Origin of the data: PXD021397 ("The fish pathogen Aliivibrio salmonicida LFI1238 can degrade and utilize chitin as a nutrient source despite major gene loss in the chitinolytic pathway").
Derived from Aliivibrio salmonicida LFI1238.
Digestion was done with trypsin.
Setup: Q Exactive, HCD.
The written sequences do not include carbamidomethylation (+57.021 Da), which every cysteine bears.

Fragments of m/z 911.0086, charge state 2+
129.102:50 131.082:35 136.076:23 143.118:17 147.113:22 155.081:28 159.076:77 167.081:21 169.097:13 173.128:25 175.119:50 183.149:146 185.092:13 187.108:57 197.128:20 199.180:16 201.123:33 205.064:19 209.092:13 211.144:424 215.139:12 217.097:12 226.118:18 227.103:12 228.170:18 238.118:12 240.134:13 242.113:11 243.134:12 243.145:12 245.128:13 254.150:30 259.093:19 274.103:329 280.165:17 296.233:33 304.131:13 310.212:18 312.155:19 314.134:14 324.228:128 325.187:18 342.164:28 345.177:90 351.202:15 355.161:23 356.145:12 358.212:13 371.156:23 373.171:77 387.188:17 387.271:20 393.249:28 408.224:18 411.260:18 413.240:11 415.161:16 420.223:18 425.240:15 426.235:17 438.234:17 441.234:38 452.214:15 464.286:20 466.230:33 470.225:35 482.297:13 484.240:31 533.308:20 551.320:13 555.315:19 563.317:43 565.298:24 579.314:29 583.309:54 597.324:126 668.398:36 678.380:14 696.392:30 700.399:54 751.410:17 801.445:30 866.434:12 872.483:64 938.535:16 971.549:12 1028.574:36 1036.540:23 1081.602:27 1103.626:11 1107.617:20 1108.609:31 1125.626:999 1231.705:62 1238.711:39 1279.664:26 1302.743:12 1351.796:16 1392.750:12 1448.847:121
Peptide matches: {"SADVPLIPGVATPSEVIR": "99%"}
Modified residues: none
Calculated mass: 1820.0044 Da
Bond coverage: 13 of 17
Organism: Aliivibrio salmonicida
Measured neutral mass: 1820.003 Da
Stretches of unproven order: S1-A2, P13-E15, V16-I17
Assigned peaks: 131.08: a2; 155.08: int(PG); 159.08: b2; 167.08: int(PS-H2O); 175.12: y1; 183.15: int(PL-CO); 185.09: int(PS); 197.13: int(VP); 211.14: int(PL); 254.15: int(PGV); 274.10: b3; 310.21: int(VPL); 312.16: int(DVP); 314.13: int(PSE); 324.23: int(PLI); 325.19: int(PGVA); 345.18: a4; 355.16: b4-H2O; 373.17: b4; 387.27: y3; 425.24: int(DVPL); 426.24: int(PGVAT); 452.21: b5-H2O; 470.23: b5; 555.32: a6; 563.32: y11++; 565.30: b6-H2O; 583.31: b6; 668.40: a7; 678.38: b7-H2O; 696.39: b7; 700.40: y6; 801.45: y7; 872.48: y8; 971.55: y9; 1028.57: y10; 1107.62: y11-H2O; 1108.61: y11-NH3; 1125.63: y11; 1238.71: y12; 1351.80: y13; 1448.85: y14